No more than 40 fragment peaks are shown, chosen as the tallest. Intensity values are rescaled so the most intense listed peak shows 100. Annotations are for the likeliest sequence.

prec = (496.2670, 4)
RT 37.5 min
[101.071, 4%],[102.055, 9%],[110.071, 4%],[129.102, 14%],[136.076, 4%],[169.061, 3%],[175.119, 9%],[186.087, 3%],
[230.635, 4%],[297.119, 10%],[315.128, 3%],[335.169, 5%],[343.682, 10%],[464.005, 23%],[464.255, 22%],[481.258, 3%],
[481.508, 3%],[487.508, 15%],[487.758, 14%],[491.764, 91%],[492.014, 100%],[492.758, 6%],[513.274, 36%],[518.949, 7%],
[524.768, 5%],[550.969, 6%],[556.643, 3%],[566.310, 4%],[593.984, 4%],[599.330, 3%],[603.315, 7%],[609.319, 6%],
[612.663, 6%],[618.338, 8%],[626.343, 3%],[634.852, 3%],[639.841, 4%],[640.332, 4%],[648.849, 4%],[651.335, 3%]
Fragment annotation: 175.119 (y1 +R), 230.635 (y3^2 +RE), 343.682 (y5^2 +PE), 524.768 (y8^2 +PQH), 518.949 (y12^3), 556.643 (y13^3 +I), 599.330 (y14^3 +Q), 618.338 (y15^3 +G), 464.005 (y15^4), 315.128 (b3 +EGQ), 648.849 (b11^2), 603.315 (b15^3), 335.169 (y5-NH3^2), 169.061 (b2-H2O), 297.119 (b3-H2O), 639.841 (b11-H2O^2), 640.332 (b11-NH3^2), 102.055 (a1), 491.764 (prec-H2O^4), 492.014 (prec-NH3^4), 186.087 (GQ internal), 101.071 (imm. Q), 110.071 (imm. H), 464.255 (y15^4 13C)
ID: EGQIPRPRPQHPERER
Confidence in the match: confident, 99%
Theoretical neutral mass: 1981.0354 Da | Cleavages seen: 8 of 15 | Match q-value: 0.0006 | Specificity: one end was not made by the enzyme | Order taken from the database: P5-R8, P9-H11, P12-E13, R14-E15

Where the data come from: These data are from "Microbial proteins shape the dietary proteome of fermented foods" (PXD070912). Bead-beating lysis in 5% SDS, S-Trap digestion with trypsin, 1 µg peptides on 75 cm PepMap C18 nanoLC, 140 min gradient, Orbitrap Exploris 480 DDA top-15. Recorded for this sample: material: tempeh; extract: SDS lysate, S-Trap tryptic peptides. Proteins were digested with trypsin. Instrument = Orbitrap Exploris 480; fragmentation = HCD.